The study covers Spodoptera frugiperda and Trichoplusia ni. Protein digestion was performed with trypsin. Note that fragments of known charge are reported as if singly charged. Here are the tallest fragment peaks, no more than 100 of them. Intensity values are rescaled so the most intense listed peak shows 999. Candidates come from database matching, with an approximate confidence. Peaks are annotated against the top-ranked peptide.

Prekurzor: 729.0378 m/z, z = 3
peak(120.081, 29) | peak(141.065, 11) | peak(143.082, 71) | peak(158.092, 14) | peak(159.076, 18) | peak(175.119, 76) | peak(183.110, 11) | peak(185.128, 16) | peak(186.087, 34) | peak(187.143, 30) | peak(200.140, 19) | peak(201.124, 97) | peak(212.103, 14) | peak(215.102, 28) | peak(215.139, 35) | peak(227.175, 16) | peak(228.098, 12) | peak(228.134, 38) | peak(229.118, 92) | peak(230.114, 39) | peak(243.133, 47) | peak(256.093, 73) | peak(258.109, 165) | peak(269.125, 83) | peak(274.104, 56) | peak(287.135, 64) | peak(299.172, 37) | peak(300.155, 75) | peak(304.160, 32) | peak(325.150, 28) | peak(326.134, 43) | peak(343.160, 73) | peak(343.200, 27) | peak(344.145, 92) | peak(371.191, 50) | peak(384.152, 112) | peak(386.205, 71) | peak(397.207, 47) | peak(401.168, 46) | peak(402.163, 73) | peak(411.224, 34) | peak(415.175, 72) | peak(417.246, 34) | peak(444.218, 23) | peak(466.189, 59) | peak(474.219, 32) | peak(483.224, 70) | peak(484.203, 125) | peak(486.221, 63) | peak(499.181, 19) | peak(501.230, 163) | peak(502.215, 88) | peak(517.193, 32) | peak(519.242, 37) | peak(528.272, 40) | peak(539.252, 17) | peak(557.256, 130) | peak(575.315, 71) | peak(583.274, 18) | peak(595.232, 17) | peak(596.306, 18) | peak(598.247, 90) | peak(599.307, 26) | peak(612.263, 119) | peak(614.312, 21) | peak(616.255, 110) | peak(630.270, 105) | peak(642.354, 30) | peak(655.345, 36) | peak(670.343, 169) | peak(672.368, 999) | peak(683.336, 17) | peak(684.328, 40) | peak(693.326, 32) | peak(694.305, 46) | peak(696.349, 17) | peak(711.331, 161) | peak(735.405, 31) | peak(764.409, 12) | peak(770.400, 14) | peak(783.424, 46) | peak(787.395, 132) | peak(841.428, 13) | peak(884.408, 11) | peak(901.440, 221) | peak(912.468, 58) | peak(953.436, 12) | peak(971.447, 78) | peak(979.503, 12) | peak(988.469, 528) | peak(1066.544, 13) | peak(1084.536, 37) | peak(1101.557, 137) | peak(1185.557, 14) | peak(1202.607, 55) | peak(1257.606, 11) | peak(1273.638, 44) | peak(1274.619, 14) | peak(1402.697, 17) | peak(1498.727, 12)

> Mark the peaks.
175.119,y1
304.160,y2
417.246,y3
575.315,y5
672.368,y6
787.395,y7
901.440,y8
988.469,y9
1101.557,y10
1202.607,y11
1273.638,y12
143.082,b2
258.109,b3
371.191,b4
486.221,b5
557.256,b6
670.343,b7
783.424,b8
912.468,b9
158.092,y1-NH3
287.135,y2-NH3
655.345,y6-NH3
884.408,y8-NH3
971.447,y9-NH3
693.326,y13-NH3 2+
1498.727,y14-NH3
539.252,b6-H2O
1066.544,b11-H2O
230.114,a3
343.200,a4
141.065,internal SA-H2O
159.076,internal SA
185.128,internal AI
187.143,internal TL-CO
201.124,internal LS
215.139,internal TL
227.175,internal IL
229.118,internal DL
243.133,internal LE
300.155,internal ADL
344.145,internal DLD

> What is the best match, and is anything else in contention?
AADLDAILEATLSNDPSALER
Confidence: 99%

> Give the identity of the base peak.
m/z 672.368 is due to y6, that is, the last 6 residues (PSALER), charge 1+.

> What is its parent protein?
Protein transport protein Sec31A isoform X1 (LOC113497802, A0A7E5VYH3, Trichoplusia ni), residues 424 to 444.

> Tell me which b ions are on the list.
b2, b3, b4, b5, b6, b7, b8 and b9.

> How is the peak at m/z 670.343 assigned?
Ion b7 is the peak at m/z 670.343: the first 7 residues (AADLDAI), charge 1+.